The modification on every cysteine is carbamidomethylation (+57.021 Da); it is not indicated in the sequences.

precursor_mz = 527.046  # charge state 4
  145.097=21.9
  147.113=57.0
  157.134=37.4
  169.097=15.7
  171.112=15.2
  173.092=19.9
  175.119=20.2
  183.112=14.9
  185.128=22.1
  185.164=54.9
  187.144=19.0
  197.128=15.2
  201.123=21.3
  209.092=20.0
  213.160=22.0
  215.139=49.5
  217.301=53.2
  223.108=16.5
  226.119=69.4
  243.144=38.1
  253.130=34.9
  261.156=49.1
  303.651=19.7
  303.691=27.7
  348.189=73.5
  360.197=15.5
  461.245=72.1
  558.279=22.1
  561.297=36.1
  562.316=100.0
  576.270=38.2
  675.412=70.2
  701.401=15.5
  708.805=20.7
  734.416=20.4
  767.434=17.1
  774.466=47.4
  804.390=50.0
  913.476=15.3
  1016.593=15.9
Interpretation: KLFGDNETALNKVITLSNK
Estimated confidence: confident
Modified residues: none; Molecular formula: C93H157N25O30; Theoretical neutral mass: 2104.1528 Da; Intensity explained: 39%; Cleavages seen: 9 of 18; Species: Streptococcus mutans; Neutral mass: 2104.155 Da; Order taken from the database: K1-D5, N6-E7, T8-L10, N11-K12, T15-L16
Marked peaks:
mz,ion
147.113,y1
243.144,y2-H2O
261.156,y2
348.189,y3
561.297,b5
562.316,y5
675.412,y6
774.466,y7
804.390,b7
1016.593,y9

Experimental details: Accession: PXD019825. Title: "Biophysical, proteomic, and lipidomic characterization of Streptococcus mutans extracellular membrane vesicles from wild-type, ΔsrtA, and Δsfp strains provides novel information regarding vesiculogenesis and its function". Sample origin: Streptococcus mutans serotype C. Bligh and Dyer protein extraction, trypsin/Lys-C digestion, nanoLC on C18 with a 260 min gradient, Q Exactive HF Orbitrap, label-free, data-dependent acquisition. Enzyme: trypsin. Source instrument: Q Exactive HF.